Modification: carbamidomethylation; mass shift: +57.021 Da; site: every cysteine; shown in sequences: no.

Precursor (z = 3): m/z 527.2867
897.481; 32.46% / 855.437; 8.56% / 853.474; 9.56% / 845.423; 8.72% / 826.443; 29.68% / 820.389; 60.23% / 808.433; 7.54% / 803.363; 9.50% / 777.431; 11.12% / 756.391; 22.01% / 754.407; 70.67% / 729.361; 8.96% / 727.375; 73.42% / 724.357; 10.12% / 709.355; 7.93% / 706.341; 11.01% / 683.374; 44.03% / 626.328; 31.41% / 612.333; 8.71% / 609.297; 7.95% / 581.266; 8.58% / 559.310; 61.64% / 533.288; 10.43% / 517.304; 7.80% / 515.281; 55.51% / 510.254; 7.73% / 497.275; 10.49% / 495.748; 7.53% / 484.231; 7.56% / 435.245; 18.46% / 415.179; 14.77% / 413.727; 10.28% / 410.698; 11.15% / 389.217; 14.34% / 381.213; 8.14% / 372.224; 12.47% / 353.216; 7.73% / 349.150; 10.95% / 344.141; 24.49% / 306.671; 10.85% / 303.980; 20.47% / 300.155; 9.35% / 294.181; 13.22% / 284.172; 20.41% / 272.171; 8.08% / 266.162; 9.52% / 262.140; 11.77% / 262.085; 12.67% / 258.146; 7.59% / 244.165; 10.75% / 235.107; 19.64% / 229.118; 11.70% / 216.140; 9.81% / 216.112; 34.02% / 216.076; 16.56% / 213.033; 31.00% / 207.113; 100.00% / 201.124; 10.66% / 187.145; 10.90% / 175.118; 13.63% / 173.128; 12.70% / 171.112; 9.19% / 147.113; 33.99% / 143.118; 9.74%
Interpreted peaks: 147.11 is y1; 258.15 is b5²⁺; 266.16 is y2-H2O; 284.17 is y2; 306.67 is b6²⁺; 413.73 is y7²⁺; 497.28 is b5-H2O; 515.28 is b5; 533.29 is y10²⁺; 609.30 is y5-NH3; 612.33 is b6; 626.33 is y5; 683.37 is b7; 709.36 is y6-H2O; 727.38 is y6; 754.41 is b8; 808.43 is y7-H2O; 826.44 is y7; 853.47 is b9; 897.48 is y8
Top hit: KLTGDPAAVTNDIHK
Posterior probability: 99%
PTMs: none | Formula: C68H114N20O23 | Calculated mass: 1578.8366 Da | Mass error: +1.1 ppm | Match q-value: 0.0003 | Source protein: Dystroglycan 1 (DAG1, O18738) | Protein positions: 611-625 | Measured neutral mass: 1578.838 Da

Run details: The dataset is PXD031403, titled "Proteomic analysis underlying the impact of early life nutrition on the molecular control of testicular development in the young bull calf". Sample source (organism): Bos taurus. Sample conditions: material: testes parenchyma. The sample was digested using trypsin. Tandem mass spectra were obtained on Q Exactive by means of HCD fragmentation.